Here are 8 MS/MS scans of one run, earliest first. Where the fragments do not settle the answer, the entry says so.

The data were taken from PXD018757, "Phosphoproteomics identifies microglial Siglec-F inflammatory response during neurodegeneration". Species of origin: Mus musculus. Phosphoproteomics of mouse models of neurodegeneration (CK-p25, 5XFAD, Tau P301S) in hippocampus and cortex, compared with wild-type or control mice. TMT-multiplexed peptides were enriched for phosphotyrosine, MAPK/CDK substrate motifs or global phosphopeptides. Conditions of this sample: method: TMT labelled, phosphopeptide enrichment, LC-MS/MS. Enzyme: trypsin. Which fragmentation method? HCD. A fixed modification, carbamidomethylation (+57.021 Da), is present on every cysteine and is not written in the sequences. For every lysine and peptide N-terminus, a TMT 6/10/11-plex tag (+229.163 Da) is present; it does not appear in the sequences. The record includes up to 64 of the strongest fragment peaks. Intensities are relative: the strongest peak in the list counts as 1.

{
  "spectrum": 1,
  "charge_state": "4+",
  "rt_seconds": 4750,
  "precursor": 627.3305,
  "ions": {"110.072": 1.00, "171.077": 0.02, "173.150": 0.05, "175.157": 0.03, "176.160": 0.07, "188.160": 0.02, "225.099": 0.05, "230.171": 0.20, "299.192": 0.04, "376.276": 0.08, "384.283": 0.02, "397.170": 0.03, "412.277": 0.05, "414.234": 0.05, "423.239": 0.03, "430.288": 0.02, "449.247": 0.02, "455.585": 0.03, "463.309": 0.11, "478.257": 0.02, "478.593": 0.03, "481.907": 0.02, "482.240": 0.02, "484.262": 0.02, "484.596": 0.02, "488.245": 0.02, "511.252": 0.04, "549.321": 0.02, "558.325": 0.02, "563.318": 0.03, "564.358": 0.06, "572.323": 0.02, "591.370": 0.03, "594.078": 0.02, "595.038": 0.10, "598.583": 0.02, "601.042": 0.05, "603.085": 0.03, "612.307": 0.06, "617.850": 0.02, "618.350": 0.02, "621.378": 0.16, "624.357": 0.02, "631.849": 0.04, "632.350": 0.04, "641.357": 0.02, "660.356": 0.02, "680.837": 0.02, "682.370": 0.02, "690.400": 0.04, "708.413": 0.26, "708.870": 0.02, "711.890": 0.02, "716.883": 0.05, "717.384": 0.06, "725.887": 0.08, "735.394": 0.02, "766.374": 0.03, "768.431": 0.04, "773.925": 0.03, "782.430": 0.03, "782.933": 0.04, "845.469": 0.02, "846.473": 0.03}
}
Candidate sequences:
#1 S(+79.97)LPDRTPFHTSLHSGTSK | 0.95
Chemical formula: C101[13C]8H175N28[15N]2O35P | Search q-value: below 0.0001 | From protein: Dematin (Dmtn, Q9WV69)
Assignments: 110.072 (imm. H), 225.099 (internal HS), 230.171 (cleaved tag), 376.276 (y1), 397.170 (b1), 412.277 (b2-H3PO4), 414.234 (y6-H2O++), 423.239 (y6++), 463.309 (y2), 563.318 (b8-H3PO4++), 564.358 (y3), 612.307 (b8++), 621.378 (y4), 624.357 (b4-H3PO4), 631.849 (b9-H3PO4++), 632.350 (b9-H3PO4++ isotope), 680.837 (b9++), 682.370 (b10-H3PO4++), 690.400 (y5-H2O), 708.413 (y5), 725.887 (b11-H3PO4++), 782.430 (b12-H3PO4++), 782.933 (b12-H3PO4++ isotope), 845.469 (y6)

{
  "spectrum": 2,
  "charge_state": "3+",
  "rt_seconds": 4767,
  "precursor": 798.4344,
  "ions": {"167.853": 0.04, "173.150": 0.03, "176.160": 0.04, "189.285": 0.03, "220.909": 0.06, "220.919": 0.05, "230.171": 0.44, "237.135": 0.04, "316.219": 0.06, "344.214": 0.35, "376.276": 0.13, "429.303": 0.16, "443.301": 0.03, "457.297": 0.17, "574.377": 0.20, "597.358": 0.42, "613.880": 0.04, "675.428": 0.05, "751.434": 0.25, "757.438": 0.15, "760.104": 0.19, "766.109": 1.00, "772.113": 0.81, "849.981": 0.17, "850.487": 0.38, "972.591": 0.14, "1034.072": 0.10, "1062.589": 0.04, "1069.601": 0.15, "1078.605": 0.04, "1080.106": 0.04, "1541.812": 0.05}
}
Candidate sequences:
#1 NLGT(+79.97)PTSSTPRPSITPTK | 0.90
Chemical formula: C95[13C]8H176N25[15N]2O35P | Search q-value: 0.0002
Assignments: 230.171 (cleaved tag), 316.219 (a1), 344.214 (b1), 376.276 (y1), 429.303 (a2), 457.297 (b2), 574.377 (y3), 597.358 (b4-H3PO4), 675.428 (y4), 849.981 (y14++), 972.591 (y7)

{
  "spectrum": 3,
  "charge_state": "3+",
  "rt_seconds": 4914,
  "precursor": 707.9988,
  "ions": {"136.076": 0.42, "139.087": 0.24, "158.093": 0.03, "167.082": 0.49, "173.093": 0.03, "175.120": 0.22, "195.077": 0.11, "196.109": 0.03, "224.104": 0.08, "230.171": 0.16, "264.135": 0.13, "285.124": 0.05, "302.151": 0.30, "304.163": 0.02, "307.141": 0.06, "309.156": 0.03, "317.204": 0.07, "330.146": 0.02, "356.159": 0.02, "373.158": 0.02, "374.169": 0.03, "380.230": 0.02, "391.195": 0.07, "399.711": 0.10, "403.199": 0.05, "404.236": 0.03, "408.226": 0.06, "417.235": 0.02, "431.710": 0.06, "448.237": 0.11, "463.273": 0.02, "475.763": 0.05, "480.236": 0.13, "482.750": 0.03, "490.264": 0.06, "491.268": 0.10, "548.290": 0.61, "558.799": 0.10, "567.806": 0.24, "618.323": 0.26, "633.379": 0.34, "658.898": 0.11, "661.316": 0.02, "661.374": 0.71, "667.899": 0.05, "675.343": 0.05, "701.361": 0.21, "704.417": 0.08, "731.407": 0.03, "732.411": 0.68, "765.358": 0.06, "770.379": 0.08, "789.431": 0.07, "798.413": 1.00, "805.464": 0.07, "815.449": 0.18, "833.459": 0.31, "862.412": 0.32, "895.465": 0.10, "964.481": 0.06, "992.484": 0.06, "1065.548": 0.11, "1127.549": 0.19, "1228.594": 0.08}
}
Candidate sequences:
#1 SSSGLATYS(+79.97)PPM(+15.99)GAVSER | 0.98
Chemical formula: C83[13C]4H142N22[15N]O34PS | From protein: Neurofibromin (Nf1, Q04690)
Assignments: 136.076 (imm. Y), 158.093 (y1-NH3), 173.093 (internal AT), 175.120 (y1), 230.171 (cleaved tag), 304.163 (y2), 317.204 (b1), 373.158 (internal PM(+15.99)GA), 374.169 (y3-NH3), 391.195 (y3), 399.711 (y8-CH4SO++), 404.236 (b2), 431.710 (y8++), 448.237 (y9-CH4SO++), 463.273 (a3), 480.236 (y9++), 490.264 (y4), 491.268 (b3), 548.290 (b4), 618.323 (y6), 633.379 (a5), 661.374 (b5), 675.343 (parent-H3PO4+++), 701.361 (y7-CH4SO), 704.417 (a6), 732.411 (b6), 765.358 (y7), 798.413 (y8-CH4SO), 805.464 (a7), 815.449 (b7-H2O), 833.459 (b7), 862.412 (y8), 895.465 (y9-CH4SO), 1065.548 (b9-H3PO4)

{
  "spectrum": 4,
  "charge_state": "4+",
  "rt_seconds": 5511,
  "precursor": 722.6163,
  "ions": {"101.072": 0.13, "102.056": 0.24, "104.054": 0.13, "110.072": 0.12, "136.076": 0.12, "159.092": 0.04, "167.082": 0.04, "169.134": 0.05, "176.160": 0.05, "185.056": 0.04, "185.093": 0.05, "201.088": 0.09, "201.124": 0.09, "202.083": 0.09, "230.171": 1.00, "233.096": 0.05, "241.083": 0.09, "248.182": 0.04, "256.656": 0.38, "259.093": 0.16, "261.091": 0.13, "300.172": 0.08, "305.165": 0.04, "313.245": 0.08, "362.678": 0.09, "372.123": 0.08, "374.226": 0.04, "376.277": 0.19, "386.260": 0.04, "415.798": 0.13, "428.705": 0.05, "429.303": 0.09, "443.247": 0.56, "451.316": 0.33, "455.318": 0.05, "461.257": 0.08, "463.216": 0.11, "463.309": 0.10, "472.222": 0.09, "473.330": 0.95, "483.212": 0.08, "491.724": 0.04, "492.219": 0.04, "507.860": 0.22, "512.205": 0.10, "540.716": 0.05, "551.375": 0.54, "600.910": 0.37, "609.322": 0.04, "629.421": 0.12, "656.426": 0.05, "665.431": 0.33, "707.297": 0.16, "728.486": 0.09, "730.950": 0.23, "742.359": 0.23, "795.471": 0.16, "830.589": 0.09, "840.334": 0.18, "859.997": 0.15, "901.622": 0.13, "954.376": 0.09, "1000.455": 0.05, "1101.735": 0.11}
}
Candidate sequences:
#1 SGS(+79.97)PSDNSGAEEMEVSLAKPK | 0.85
#2 SGSPS(+79.97)DNSGAEEMEVSLAKPK | 0.10
Chemical formula: C110[13C]12H203N27[15N]3O45PS | From protein: RAC-alpha serine/threonine-protein kinase (Akt1, P31750)
Assignments for the first candidate: 102.056 (imm. E), 104.054 (imm. M), 167.082 (internal PS-H2O), 185.093 (internal PS), 201.088 (internal AE), 201.124 (internal SL), 202.083 (internal NS), 230.171 (cleaved tag), 233.096 (internal EM-CO), 241.083 (internal EE-H2O), 259.093 (internal EE), 261.091 (internal EM), 374.226 (b2), 376.277 (y1), 415.798 (y3++), 429.303 (internal AK), 443.247 (b3-H3PO4), 451.316 (y4++), 455.318 (y2-H2O), 473.330 (y2), 507.860 (y5++), 551.375 (y6++), 600.910 (y7++), 629.421 (internal SLAK), 656.426 (y8-H2O++), 665.431 (y8++), 707.297 (b5-H2O), 730.950 (y9++), 742.359 (b6-H3PO4), 795.471 (y10++), 830.589 (y3), 840.334 (b6), 859.997 (y11++), 901.622 (y4), 954.376 (b7), 1000.455 (b9-H3PO4), 1101.735 (y6)

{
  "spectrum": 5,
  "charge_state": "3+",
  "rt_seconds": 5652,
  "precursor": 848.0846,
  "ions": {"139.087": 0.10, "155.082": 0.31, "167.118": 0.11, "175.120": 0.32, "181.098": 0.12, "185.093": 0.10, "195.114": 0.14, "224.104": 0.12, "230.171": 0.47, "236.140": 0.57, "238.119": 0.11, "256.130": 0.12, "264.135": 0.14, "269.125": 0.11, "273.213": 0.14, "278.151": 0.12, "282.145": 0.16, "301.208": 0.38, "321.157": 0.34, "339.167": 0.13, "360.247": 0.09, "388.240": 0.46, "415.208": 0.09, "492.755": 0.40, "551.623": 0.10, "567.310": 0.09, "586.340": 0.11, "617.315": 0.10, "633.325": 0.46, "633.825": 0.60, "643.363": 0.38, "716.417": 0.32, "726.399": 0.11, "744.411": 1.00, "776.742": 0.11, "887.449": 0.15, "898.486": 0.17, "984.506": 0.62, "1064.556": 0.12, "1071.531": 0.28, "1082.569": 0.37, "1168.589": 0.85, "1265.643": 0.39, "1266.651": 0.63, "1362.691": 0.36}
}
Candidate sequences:
#1 ASPTGTPGTT(+79.97)PPPSPGGGVGGAAWR | 0.65
#2 ASPTGTPGT(+79.97)TPPPSPGGGVGGAAWR | 0.30
From protein: Serine/threonine-protein kinase BRSK1 (Brsk1, Q5RJI5)
Assignments for the first candidate: 155.082 (internal PG), 167.118 (internal PP-CO), 175.120 (y1), 185.093 (internal SP), 195.114 (internal PP), 230.171 (cleaved tag), 238.119 (internal PTG-H2O), 256.130 (internal PTG), 264.135 (internal PPS-H2O), 269.125 (internal PGGG), 273.213 (a1), 282.145 (internal PPS), 301.208 (b1), 339.167 (internal PSPG), 360.247 (a2), 388.240 (b2), 415.208 (y3-NH3), 492.755 (y11++), 586.340 (b4), 617.315 (y6), 633.325 (y14++), 633.825 (y14++ isotope), 643.363 (b5), 716.417 (a6), 726.399 (b6-H2O), 744.411 (b6), 887.449 (y10), 898.486 (b8), 984.506 (y11), 1071.531 (y12), 1082.569 (b10-H3PO4), 1168.589 (y13), 1265.643 (y14), 1362.691 (y15)

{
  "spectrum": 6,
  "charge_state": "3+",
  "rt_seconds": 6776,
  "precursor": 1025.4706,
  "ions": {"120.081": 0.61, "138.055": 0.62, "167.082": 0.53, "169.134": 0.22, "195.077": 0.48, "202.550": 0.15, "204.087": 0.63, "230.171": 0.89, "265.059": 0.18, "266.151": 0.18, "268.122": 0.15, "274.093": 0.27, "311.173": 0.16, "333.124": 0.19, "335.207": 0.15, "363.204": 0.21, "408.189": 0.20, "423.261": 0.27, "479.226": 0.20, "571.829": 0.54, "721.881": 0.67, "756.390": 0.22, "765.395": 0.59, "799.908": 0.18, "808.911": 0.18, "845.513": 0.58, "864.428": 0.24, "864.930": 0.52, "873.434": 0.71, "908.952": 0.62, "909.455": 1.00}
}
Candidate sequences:
#1 EKEPAEGNESSEAPS(+79.97)PVNAM(+15.99)NSFV | 0.70
#2 EKEPAEGNESSEAPSPVNAM(+15.99)NS(+79.97)FV | 0.20
From protein: Neuronal cell adhesion molecule (Nrcam, Q810U4)
Assignments for the first candidate: 120.081 (imm. F), 230.171 (cleaved tag), 265.059 (internal PS(+79.97)), 311.173 (internal PVN), 333.124 (internal NAM(+15.99)), 423.261 (b3++), 571.829 (b6++), 721.881 (b9++), 756.390 (b10-H2O++), 765.395 (b10++), 799.908 (b11-H2O++), 808.911 (b11++), 845.513 (b3), 864.428 (b12-H2O++), 873.434 (b12++), 908.952 (b13++), 909.455 (b13++ isotope)

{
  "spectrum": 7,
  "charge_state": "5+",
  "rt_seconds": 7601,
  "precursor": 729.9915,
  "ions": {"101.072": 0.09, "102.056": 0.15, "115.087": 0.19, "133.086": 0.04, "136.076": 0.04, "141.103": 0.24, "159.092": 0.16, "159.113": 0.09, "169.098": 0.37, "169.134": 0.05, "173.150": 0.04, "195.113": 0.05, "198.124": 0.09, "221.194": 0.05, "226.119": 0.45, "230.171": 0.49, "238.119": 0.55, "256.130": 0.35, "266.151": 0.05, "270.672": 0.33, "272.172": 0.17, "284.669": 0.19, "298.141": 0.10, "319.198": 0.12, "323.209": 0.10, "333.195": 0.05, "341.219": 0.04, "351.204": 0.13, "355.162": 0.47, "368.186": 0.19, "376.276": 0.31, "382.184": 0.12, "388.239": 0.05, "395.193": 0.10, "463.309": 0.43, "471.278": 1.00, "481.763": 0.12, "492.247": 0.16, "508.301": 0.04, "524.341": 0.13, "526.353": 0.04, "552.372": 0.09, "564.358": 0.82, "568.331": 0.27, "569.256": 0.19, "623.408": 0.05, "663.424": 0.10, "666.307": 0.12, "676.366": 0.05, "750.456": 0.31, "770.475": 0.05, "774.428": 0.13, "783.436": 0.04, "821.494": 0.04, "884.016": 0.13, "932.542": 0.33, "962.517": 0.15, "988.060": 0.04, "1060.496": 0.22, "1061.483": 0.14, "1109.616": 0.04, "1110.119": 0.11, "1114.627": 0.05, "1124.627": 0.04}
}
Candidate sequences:
#1 SAT(+79.97)PPPAEPASLPQEPPKAFSWASVTSK | 0.90
Chemical formula: C155[13C]12H261N35[15N]3O50P | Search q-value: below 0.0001 | From protein: Ras GTPase-activating protein-binding protein 2 (G3bp2, P97379)
Assignments: 101.072 (imm. Q), 102.056 (imm. E), 141.103 (internal PA-CO), 159.092 (imm. W), 169.098 (internal PA), 195.113 (internal PP), 198.124 (internal PQ-CO), 226.119 (internal PQ), 230.171 (cleaved tag), 238.119 (internal PAS-H2O), 256.130 (internal PAS), 266.151 (internal PPA), 298.141 (internal PAE), 323.209 (y4-H2O++), 355.162 (internal PQE), 376.276 (y1), 388.239 (b2), 395.193 (internal PPAE), 463.309 (y2), 471.278 (b3-H3PO4), 492.247 (internal PPPAE), 526.353 (internal PKA), 552.372 (internal PPK), 564.358 (y3), 568.331 (b4-H3PO4), 569.256 (b3), 623.408 (internal PPKA), 663.424 (y4), 666.307 (b4), 750.456 (y5), 770.475 (internal PPKAF), 821.494 (y6), 884.016 (y12++), 932.542 (y13++), 962.517 (b8-H3PO4), 988.060 (y14-H2O++), 1060.496 (b8), 1109.616 (y16++), 1110.119 (y16++ isotope)

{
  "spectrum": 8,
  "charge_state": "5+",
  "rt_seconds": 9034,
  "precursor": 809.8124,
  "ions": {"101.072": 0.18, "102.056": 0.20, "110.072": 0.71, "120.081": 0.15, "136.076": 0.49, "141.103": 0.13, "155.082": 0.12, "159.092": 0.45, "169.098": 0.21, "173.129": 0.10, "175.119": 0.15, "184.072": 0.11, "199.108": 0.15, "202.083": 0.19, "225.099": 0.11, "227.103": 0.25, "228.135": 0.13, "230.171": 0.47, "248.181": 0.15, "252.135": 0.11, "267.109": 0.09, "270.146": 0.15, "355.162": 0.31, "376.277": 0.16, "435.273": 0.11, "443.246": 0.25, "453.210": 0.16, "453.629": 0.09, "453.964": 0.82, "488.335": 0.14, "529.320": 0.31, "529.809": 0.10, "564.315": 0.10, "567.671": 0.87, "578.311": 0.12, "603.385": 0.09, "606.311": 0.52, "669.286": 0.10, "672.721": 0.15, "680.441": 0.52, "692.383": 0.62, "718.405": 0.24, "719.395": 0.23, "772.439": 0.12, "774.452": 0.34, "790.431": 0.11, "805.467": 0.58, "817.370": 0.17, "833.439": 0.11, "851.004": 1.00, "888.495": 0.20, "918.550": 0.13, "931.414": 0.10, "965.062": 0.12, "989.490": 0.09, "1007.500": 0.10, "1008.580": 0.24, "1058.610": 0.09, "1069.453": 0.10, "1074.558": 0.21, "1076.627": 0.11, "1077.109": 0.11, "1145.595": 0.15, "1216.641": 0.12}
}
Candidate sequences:
#1 SGS(+79.97)YLNSSINSAWSEHSLDPEDIRDELKK | 0.80
#2 S(+79.97)GSYLNSSINSAWSEHSLDPEDIRDELKK | 0.10
From protein: Metabotropic glycine receptor (Gpr158, Q8C419)
Assignments for the first candidate: 102.056 (imm. E), 110.072 (imm. H), 136.076 (imm. Y), 159.092 (imm. W), 184.072 (internal NS-H2O), 199.108 (internal PE-CO), 202.083 (internal NS), 225.099 (internal HS), 227.103 (internal PE), 228.135 (internal LN), 230.171 (cleaved tag), 267.109 (internal EH), 376.277 (y1), 443.246 (b3-H3PO4), 453.210 (internal HSLD), 453.964 (y7+++), 488.335 (y4++), 567.671 (y10+++), 606.311 (b4-H3PO4), 672.721 (y13+++), 680.441 (y7++), 718.405 (y14+++), 719.395 (b5-H3PO4), 790.431 (y16+++), 817.370 (b5), 833.439 (b6-H3PO4), 851.004 (y10++), 931.414 (b6), 965.062 (y12++), 1007.500 (b8-H3PO4), 1008.580 (y13++), 1077.109 (y14++)